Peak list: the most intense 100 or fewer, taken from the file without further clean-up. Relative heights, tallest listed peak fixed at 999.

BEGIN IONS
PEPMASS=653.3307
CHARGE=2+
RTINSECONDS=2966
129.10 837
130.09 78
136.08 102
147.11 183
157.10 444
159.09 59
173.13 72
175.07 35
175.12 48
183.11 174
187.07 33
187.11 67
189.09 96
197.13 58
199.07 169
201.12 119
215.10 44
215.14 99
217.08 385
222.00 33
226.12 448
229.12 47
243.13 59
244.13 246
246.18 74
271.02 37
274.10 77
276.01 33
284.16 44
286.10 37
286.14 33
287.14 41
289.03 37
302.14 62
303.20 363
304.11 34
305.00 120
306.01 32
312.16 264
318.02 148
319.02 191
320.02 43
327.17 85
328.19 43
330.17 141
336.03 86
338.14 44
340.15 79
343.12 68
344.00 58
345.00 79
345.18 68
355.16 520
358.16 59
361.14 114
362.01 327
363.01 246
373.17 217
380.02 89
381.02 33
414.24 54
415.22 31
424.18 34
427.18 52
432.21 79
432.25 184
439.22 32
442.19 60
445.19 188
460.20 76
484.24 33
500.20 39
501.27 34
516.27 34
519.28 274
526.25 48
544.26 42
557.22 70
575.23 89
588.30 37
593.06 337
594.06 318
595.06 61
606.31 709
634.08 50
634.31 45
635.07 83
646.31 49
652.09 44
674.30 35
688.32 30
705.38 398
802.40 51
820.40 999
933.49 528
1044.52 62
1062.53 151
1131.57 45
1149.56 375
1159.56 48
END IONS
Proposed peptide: [Carbamyl]-LSEIDVSSEGVK (confidence 0.99)
PTMs: carbamylation on the N-terminus | Calculated monoisotopic mass: 1304.6460 Da | Mass error: +0.7 ppm | Explained intensity: 70% | Bond coverage: 11 of 11 | Protein: EF-hand domain-containing protein D2 (EFHD2, Q96C19) | Location: 177-188
Peak assignments:
| m/z | ion |
|---|---|
| 147.11 | y1 |
| 246.18 | y2 |
| 303.20 | y3 |
| 432.25 | y4 |
| 519.28 | y5 |
| 606.31 | y6 |
| 705.38 | y7 |
| 820.40 | y8 |
| 933.49 | y9 |
| 1062.53 | y10 |
| 1149.56 | y11 |
| 157.10 | b1 |
| 244.13 | b2 |
| 373.17 | b3 |
| 130.09 | y1-NH3 |
| 414.24 | y4-H2O |
| 415.22 | y4-NH3 |
| 501.27 | y5-H2O |
| 588.30 | y6-H2O |
| 802.40 | y8-H2O |
| 1044.52 | y10-H2O |
| 226.12 | b2-H2O |
| 355.16 | b3-H2O |
| 129.10 | a1 |
| 345.18 | a3 |
| 175.07 | internal-SS |
| 187.07 | internal-EG |
| 187.11 | internal-VS |
| 189.09 | internal-SE-CO |
| 199.07 | internal-SE-H2O |
| 201.12 | internal-ID-CO |
| 215.10 | internal-DV |
| 215.14 | internal-EI-CO |
| 217.08 | internal-SE |
| 229.12 | internal-ID |
| 243.13 | internal-EI |
| 274.10 | internal-SEG |
| 286.10 | internal-SSE-H2O |
| 286.14 | internal-EGV |
| 302.14 | internal-DVS |
| 304.11 | internal-SSE |
| 312.16 | internal-SEI-H2O |
| 328.19 | internal-IDV |
| 330.17 | internal-SEI |
| 340.15 | internal-EID-H2O |
| 358.16 | internal-EID |
| 361.14 | internal-SSEG |
| 445.19 | internal-SEID |

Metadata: Source species: Homo sapiens. The sample: clinical group: histologically normal; time: adult; material: monocytes; extract: basic reversed-phase peptide fractionation; method: basic reversed-phase fractionation, LTQ Orbitrap Elite; fraction: 23. Digestion: trypsin. Peptide fragmentation: HCD.